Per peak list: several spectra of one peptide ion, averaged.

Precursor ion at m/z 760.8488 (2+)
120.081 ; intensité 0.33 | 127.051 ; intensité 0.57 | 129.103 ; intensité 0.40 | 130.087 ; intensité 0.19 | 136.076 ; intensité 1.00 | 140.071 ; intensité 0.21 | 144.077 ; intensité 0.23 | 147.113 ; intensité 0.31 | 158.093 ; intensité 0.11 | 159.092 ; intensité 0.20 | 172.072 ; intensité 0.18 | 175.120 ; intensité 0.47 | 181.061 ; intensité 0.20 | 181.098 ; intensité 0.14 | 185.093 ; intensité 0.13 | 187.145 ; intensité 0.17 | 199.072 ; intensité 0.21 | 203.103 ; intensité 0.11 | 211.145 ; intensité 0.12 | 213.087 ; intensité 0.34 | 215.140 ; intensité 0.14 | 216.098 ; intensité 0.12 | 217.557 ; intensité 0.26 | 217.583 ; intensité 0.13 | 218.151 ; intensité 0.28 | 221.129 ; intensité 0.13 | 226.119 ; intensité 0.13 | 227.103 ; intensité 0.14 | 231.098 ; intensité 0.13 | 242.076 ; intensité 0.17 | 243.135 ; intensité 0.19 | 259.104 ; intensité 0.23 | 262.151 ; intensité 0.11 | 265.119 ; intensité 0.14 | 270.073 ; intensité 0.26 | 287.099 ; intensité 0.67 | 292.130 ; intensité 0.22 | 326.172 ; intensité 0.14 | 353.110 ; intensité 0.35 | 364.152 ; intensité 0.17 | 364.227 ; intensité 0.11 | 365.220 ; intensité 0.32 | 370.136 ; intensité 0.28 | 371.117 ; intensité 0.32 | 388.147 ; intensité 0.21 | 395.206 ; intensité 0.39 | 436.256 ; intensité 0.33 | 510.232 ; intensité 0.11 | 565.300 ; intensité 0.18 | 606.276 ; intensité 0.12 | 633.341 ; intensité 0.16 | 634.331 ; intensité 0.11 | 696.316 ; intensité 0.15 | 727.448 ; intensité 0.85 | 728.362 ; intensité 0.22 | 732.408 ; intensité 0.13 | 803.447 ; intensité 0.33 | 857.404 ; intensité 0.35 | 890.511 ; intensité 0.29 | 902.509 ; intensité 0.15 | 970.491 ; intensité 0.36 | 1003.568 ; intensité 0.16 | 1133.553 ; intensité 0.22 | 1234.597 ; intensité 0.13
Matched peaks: imm. F (120.081) | y(1)-18 (129.103) | y(1)-17 (130.087) | imm. Y (136.076) | a(1) (144.077) | y(1) (147.113) | b(1) (172.072) | int(LE-28) (215.140) | y(2) (218.151) | int(LE) (243.135) | a(2) (259.104) | int(TY) (265.119) | b(2)-17 (270.073) | b(2) (287.099) | int(YEA) (364.152) | y(3) (365.220) | b(3)-18 (370.136) | b(3)-17 (371.117) | b(3) (388.147) | y(4) (436.256) | y(5) (565.300) | y(6) (728.362) | y(7) (857.404) | y(8) (970.491) | y(9) (1133.553) | y(10) (1234.597)
Interpretation: [Carbamidomethyl]-NDTYLEYEAFAK
Estimated confidence: tentative
Alternatives: ND[Carbamidomethyl]TYLEYEAFAK (tentative)
Taxon: Escherichia coli

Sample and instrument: This sample is of Escherichia coli origin. Fragmentation technique: HCD.